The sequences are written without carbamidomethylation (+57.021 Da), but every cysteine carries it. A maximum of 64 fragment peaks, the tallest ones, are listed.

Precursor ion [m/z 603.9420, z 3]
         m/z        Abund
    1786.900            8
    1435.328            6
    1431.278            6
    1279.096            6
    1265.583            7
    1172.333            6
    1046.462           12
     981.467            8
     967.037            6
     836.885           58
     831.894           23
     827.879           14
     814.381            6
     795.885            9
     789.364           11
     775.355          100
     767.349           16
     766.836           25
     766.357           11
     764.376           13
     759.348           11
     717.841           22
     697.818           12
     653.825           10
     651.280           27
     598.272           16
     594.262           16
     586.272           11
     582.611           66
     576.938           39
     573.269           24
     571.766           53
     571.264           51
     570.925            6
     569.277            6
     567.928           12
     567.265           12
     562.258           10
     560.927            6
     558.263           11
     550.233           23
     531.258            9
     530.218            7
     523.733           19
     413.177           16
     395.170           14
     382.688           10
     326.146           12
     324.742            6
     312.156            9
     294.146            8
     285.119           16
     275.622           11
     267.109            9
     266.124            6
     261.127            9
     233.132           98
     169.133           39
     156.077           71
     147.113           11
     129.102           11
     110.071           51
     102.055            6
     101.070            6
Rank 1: M(ox)IDERQQELTHQEH (confident, 99%)
Modified residues: oxidation on M1 | Molecular formula: C73H116N24O28S | Calculated mass: 1808.8112 Da | Precursor mass error: -3.9 ppm | Source protein: Vinculin (VCL, P18206) | Location: 174-187 | Organism: Homo sapiens | Order not fixed by the main ion series: E4-Q6, Q7-E8
Marked peaks: 156.077 (y1), 285.119 (y2), 413.177 (y3), 550.233 (y4), 275.622 (y4 2+), 651.280 (y5), 326.146 (y5 2+), 764.376 (y6), 382.688 (y6 2+), 717.841 (y11 2+), 775.355 (y12 2+), 831.894 (y13 2+), 261.127 (b2), 789.364 (b6), 1046.462 (b8), 523.733 (b8 2+), 827.879 (b13 2+), 267.109 (y2-H2O), 395.170 (y3-H2O), 766.357 (y12-H2O 2+), 766.836 (y12-NH3 2+), 312.156 (b3-CH4SO), 571.264 (b9-H2O 2+), 571.766 (b9-NH3 2+), 233.132 (a2), 582.611 (p-CH4SO 3+), 598.272 (p-NH3 3+), 266.124 (internal HQ), 101.070 (immonium Q), 102.055 (immonium E), 110.071 (immonium H)

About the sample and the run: The sample was obtained from Homo sapiens. The data were collected using HCD fragmentation.